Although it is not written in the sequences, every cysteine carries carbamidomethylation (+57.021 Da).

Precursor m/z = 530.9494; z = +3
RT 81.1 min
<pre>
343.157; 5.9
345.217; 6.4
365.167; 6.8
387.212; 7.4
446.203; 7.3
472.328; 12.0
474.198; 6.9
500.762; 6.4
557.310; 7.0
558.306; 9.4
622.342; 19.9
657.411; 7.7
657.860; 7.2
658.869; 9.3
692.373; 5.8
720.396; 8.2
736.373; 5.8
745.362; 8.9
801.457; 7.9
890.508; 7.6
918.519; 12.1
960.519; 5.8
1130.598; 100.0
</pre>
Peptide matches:
1) EFALPDNFWPVKK - 90%
Theoretical neutral mass: 1589.8242 Da; Intensity explained: 55%; Bonds covered: 5 of 12; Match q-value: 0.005; Residues the ladder does not order: E1-F2, P5-D6, N7-F8, W9-K13
Peak labels: 657.411 [y5], 918.519 [y7], 1130.598 [y9], 622.342 [y10++], 657.860 [y11++], 474.198 [internal PDNF]

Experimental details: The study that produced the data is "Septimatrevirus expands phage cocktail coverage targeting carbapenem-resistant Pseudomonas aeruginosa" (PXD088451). Proteins were cut into peptides with trypsin. Instrument | timsTOF HT.